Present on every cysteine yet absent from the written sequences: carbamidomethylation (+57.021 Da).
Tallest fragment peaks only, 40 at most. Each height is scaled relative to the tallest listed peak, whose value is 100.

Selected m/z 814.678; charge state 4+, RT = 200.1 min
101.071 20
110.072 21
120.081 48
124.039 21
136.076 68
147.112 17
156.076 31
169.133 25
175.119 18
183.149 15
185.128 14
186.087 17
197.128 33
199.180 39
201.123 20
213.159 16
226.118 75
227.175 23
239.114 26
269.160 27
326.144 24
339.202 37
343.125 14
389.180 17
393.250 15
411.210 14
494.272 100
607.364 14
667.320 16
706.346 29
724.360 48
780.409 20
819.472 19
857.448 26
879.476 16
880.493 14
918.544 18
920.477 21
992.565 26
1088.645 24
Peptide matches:
1. THSTPSIPVLTAGQSGLYSPQYISYIPQIH [probable, 90%]
Molecular formula: C149H227N37O45 | Theoretical neutral mass: 3254.6612 Da | Share of listed intensity explained: 64% | Bonds covered: 9 of 29 | Protein: Ataxin-2-like protein (ATXN2L, Q8WWM7) | Position in protein: 689-718 | Observed mass: 3254.683 Da | Order taken from the database: T1-H2, T4-I7, L10-I23, S24-I26, P27-Q28
Fragment assignments: 156.076 y1 | 269.160 y2 | 494.272 y4 | 857.448 y7 | 239.114 b2 | 326.144 b3 | 724.360 b7 | 411.210 b8 2+ | 920.477 b9 | 706.346 b7-H2O | 169.133 int(PV-CO) | 186.087 int(GQ) | 197.128 int(PV) | 201.123 int(SI) | 213.159 int(VL) | 226.118 int(PQ) | 339.202 int(IPQ) | 389.180 int(PQY) | 101.071 immonium Q | 110.072 immonium H | 136.076 immonium Y

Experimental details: The sample derives from Homo sapiens. The experiment used HCD for fragmentation.